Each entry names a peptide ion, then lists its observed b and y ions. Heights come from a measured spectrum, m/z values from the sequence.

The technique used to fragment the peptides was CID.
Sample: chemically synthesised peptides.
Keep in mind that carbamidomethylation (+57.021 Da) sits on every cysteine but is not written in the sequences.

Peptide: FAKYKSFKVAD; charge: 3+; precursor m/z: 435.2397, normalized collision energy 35
134.045 (9) = y1
205.082 (7) = y2
219.113 (15) = b2
290.160 (3) = y5(2+)
304.150 (5) = y3
319.687 (27) = b5(2+)
333.676 (20) = y6(2+)
347.208 (10) = b3
363.203 (25) = b6(2+)
397.724 (21) = y7(2+)
479.256 (16) = y8(2+)
500.784 (14) = b8(2+)
510.271 (21) = b4
543.303 (76) = y9(2+)
550.319 (13) = b9(2+)
578.822 (64) = y10(2+)
579.314 (100) = y5
585.837 (73) = b10(2+)
638.366 (46) = b5
666.346 (30) = y6
725.398 (1) = b6
794.441 (4) = y7
957.504 (5) = y8

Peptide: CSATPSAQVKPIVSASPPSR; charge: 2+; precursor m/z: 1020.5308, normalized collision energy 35
319.107 (2) = b3
420.155 (4) = b4
456.257 (19) = y4
543.289 (10) = y5
604.240 (1) = b6
614.326 (5) = y6
675.277 (3) = b7
683.396 (3) = y13(2+)
701.358 (27) = y7
718.915 (4) = y14(2+)
749.390 (2) = b15(2+)
762.431 (2) = y15(2+)
800.426 (12) = y8
803.335 (7) = b8
810.957 (100) = y16(2+)
861.481 (21) = y17(2+)
896.999 (11) = y18(2+)
902.404 (11) = b9
913.510 (4) = y9
940.515 (1) = y19(2+)
1010.563 (96) = y10
1030.499 (3) = b10
1127.551 (1) = b11
1138.658 (49) = y11
1237.726 (22) = y12
1240.635 (4) = b12
1339.704 (8) = b13
1365.785 (19) = y13
1436.822 (7) = y14
1497.773 (2) = b15
1523.854 (2) = y15
1584.805 (11) = b16
1620.907 (32) = y16

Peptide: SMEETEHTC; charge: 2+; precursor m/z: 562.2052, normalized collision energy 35
179.048 (9) = y1
219.080 (35) = b2
280.096 (10) = y2
324.126 (3) = y5(2+)
348.122 (17) = b3
417.155 (22) = y3
453.169 (17) = y7(2+)
477.165 (19) = b4
518.689 (12) = y8(2+)
546.198 (22) = y4
578.213 (4) = b5
647.245 (40) = y5
707.255 (10) = b6
776.288 (47) = y6
844.314 (12) = b7
905.331 (100) = y7
945.362 (20) = b8

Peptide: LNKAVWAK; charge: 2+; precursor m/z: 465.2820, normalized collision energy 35
147.113 (8) = y1
218.150 (9) = y2
228.134 (22) = b2
351.719 (23) = y6(2+)
356.229 (9) = b3
356.711 (4) = b6(2+)
392.229 (9) = b7(2+)
404.229 (27) = y3
408.740 (92) = y7(2+)
427.266 (14) = b4
503.298 (32) = y4
526.335 (14) = b5
574.335 (100) = y5
702.430 (79) = y6
712.414 (8) = b6
783.451 (19) = b7
816.473 (8) = y7

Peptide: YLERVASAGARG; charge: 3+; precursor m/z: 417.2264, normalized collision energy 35
216.122 (3) = y5(2+)
232.140 (1) = y2
259.638 (4) = y6(2+)
277.155 (12) = b2
281.653 (2) = b4(2+)
295.156 (1) = y7(2+)
303.178 (3) = y3
331.187 (4) = b5(2+)
344.690 (1) = y8(2+)
360.199 (24) = y4
366.706 (18) = b6(2+)
406.197 (8) = b3
410.222 (1) = b7(2+)
422.741 (3) = y9(2+)
431.236 (10) = y5
445.740 (6) = b8(2+)
474.251 (1) = b9(2+)
487.262 (100) = y10(2+)
509.769 (13) = b10(2+)
518.268 (18) = y6
543.804 (19) = y11(2+)
562.298 (2) = b4
587.820 (7) = b11(2+)
589.305 (4) = y7
661.367 (5) = b5
732.404 (3) = b6
819.436 (2) = b7

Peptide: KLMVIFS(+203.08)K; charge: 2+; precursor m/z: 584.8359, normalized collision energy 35
242.186 (15) = b2
373.227 (11) = b3
398.726 (1) = y5(2+)
437.224 (13) = y2
464.246 (2) = y6(2+)
472.295 (21) = b4
697.377 (24) = y4
732.448 (21) = b6
796.445 (15) = y5
927.486 (53) = y6
1022.559 (3) = b7
1040.570 (100) = y7

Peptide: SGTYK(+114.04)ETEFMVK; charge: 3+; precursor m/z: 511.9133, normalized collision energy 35
147.113 (1) = y1
246.108 (6) = b3
262.649 (2) = y4(2+)
326.158 (4) = b5(2+)
327.170 (1) = y5(2+)
377.222 (5) = y3
377.694 (14) = y6(2+)
390.680 (9) = b6(2+)
409.172 (4) = b4
441.204 (13) = b7(2+)
442.215 (3) = y7(2+)
505.725 (7) = b8(2+)
524.290 (25) = y4
563.284 (11) = y8(2+)
579.259 (3) = b9(2+)
644.779 (34) = b10(2+)
653.333 (100) = y5
694.314 (7) = b11(2+)
695.340 (22) = y10(2+)
723.850 (3) = y11(2+)
754.380 (16) = y6
780.352 (5) = b6
883.423 (4) = y7